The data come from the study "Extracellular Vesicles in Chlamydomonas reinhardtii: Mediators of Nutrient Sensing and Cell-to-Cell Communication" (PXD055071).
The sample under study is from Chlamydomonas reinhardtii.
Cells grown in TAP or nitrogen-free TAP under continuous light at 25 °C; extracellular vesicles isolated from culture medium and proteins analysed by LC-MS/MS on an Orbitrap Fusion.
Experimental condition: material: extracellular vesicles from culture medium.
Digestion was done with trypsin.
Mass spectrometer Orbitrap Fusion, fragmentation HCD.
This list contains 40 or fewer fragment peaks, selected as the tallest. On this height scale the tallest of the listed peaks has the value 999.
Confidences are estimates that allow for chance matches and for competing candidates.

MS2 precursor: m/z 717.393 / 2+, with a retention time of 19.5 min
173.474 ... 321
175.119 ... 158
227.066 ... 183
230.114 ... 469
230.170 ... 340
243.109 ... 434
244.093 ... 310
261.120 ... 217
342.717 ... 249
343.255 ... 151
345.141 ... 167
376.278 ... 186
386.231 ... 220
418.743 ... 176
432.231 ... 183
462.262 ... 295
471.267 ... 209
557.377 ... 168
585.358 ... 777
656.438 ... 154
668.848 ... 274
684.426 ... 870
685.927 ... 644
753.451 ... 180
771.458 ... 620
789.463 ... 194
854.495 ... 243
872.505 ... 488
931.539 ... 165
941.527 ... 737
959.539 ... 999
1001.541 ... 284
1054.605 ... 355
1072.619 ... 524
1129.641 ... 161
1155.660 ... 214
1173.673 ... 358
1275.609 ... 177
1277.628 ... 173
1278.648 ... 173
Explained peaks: 261.120 [y2 +QN] | 343.255 [b1 +(+229.16)-L] | 585.358 [b3 +NQ] | 684.426 [b4 +V] | 771.458 [b5 +S] | 872.505 [b6 +T] | 959.539 [b7 +S] | 1072.619 [b8 +L] | 1173.673 [b9 +T] | 243.109 [y2-H2O] | 244.093 [y2-NH3] | 345.141 [y3-NH3] | 753.451 [b5-H2O] | 854.495 [b6-H2O] | 941.527 [b7-H2O] | 1054.605 [b8-H2O] | 1155.660 [b9-H2O] | 931.539 [a7] | 230.114 [int(TQ)] | 230.170 [tag ion]
Candidate sequences:
1) (+229.16)-LNQVSTSLTQN - secure
Chemical formula: C57[13C]4H105N16[15N]O22
Intensity explained: 65%
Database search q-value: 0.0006
Precursor neutral mass: 1432.771 Da
Specificity: one end was not made by the enzyme
Order not shown by the fragments: N2-Q3, Q10-N11